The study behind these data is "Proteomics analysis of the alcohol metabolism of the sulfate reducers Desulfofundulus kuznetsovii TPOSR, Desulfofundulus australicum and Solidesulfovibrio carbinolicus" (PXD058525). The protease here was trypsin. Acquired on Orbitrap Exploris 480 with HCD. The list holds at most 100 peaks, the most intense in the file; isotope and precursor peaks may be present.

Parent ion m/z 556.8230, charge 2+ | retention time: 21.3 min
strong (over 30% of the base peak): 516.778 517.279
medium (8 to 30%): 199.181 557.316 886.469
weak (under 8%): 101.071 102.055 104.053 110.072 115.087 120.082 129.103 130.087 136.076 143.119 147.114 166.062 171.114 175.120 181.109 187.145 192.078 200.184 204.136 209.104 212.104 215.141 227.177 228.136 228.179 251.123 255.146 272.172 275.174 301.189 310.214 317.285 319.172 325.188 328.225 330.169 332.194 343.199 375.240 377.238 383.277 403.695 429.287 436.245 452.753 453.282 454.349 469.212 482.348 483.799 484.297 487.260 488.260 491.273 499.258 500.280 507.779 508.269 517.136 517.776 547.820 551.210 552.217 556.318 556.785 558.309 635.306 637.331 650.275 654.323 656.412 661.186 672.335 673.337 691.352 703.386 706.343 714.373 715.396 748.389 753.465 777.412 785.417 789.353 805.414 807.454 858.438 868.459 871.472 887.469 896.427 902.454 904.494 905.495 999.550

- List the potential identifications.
  IITIDGPAGAGK
Match probability: 0.99

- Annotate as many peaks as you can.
  * 886.469 = y10
* 199.181 = a2
* 672.335 = y8
* 887.469 = y10 M+1
* 129.103 = y1-H2O
* 227.177 = b2
* 785.417 = y9
* 673.337 = y8 M+1
* 147.114 = y1
* 310.214 = b3-H2O
* 332.194 = y4
* 500.280 = y6
* 328.225 = b3
* 200.184 = a2 M+1
* 491.273 = y11-H2O^2
* 999.550 = y11
* 130.087 = y1-NH3
* 204.136 = y2
* 868.459 = y10-H2O
* 330.169 = internal-TID
* 275.174 = y3
* 228.179 = b2 M+1
* 654.323 = y8-H2O
* 547.820 = parent-H2O^2
Probably co-isolated: AVYEKDVLPNLKPGK, 3+, precursor 557.66. Ions: b2 171.114, y3 301.189, y4 429.287, y6 656.412, b6 706.343, y7 753.465, b7 805.414